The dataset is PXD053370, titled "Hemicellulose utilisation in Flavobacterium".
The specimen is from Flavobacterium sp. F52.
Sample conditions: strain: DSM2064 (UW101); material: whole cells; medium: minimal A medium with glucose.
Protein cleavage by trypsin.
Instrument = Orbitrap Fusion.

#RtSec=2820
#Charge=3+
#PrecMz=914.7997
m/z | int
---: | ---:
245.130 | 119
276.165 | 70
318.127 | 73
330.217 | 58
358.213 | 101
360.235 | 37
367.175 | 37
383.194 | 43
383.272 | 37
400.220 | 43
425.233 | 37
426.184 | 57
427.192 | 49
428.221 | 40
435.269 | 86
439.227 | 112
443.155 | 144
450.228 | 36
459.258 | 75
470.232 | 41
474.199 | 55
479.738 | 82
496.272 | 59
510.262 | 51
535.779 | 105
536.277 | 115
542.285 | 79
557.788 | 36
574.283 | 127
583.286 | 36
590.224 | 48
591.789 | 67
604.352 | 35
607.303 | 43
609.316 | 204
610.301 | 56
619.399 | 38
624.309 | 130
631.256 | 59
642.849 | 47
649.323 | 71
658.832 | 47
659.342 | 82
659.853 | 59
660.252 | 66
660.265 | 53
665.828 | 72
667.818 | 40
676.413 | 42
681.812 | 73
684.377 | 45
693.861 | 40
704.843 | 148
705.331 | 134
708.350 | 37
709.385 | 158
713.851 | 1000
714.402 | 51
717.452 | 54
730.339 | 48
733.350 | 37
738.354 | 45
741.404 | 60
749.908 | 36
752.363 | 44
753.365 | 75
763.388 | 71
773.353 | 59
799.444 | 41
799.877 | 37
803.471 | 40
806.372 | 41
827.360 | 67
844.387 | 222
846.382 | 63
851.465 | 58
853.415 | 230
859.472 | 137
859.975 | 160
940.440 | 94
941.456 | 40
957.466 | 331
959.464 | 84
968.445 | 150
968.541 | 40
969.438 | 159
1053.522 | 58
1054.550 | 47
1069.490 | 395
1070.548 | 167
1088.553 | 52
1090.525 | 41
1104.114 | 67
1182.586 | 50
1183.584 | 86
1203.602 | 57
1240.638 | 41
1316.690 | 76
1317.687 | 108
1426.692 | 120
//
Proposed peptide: LLADEGMNILFVPFLTDTQNAYTR
Probability correct: 0.99
Mods: none
Molecular formula: C124H192N30O38S
Share of listed intensity explained: 51%
Bond coverage: 16 of 23
Residues whose order the peaks leave open: L1-E5, G6-M7, P13-F14, T23-R24
Ion assignments:
- 245.130: int PF
- 276.165: y2
- 318.127: int TDT
- 358.213: int PFL
- 439.227: y3
- 459.258: int PFLT
- 510.262: y4
- 542.285: b5
- 574.283: int PFLTD
- 583.286: y10-NH3^2
- 591.789: y10^2
- 624.309: y5
- 704.843: y12-H2O^2
- 705.331: y12-NH3^2
- 713.851: y12^2
- 730.339: b7
- 752.363: y6
- 763.388: y13^2
- 827.360: b8-NH3
- 844.387: b8
- 853.415: y7
- 940.440: b9-NH3
- 957.466: b9
- 968.445: y8
- 1053.522: b10-NH3
- 1069.490: y9
- 1070.548: b10
- 1182.586: y10
- 1316.690: b12
- 1317.687: b12 M+1
- 1426.692: y12